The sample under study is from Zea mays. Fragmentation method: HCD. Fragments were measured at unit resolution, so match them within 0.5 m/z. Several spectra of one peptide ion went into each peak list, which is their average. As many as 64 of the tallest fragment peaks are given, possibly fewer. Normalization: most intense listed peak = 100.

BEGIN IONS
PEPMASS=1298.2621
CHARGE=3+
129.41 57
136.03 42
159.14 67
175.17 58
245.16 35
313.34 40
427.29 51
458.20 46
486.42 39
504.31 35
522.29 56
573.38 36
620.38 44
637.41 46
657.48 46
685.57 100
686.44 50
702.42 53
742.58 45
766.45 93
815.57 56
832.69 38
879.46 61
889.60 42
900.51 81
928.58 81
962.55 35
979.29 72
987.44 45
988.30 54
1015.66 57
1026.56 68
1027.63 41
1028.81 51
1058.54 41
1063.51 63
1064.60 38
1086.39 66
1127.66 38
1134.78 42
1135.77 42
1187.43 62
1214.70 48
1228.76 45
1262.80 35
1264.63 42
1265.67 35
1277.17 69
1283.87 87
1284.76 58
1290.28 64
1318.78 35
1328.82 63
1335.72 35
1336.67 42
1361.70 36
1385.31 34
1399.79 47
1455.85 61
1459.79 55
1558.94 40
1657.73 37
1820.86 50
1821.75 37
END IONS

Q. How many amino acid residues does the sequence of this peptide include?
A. Its length is 34 residues.

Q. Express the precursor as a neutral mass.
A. 3891.764 Da = 3 × (m/z − 1.00728).

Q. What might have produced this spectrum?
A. RLTNTVGWSATSGQVDNWVYEEANSTFIEDEAM[Oxidation]R (confidence 99%)

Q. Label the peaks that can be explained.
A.
* 136.03 = immonium Y
* 159.14 = immonium W
* 175.17 = y_1
* 522.29 = y_4
* 637.41 = y_5
* 685.57 = b_6
* 686.44 = b_6 iso1
* 742.58 = b_7
* 766.45 = y_6
* 879.46 = y_7
* 928.58 = b_8
* 987.44 = b_18++
* 1015.66 = b_9
* 1026.56 = y_8
* 1027.63 = y_8 iso1
* 1127.66 = y_9
* 1214.70 = y_10
* 1399.79 = y_12
* 1459.79 = b_14
* 1558.94 = b_15
* 1657.73 = y_14
* 1820.86 = y_15
* 1821.75 = y_15 iso1

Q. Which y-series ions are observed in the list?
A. y1, y4, y5, y6, y7, y8, y9, y10, y12, y14 and y15.

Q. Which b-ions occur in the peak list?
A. b6, b7, b8, b9, b14, b15 and b18.

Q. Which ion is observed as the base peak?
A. The peak at m/z 685.57 is b_6: the first 6 residues (RLTNTV), charge 1+.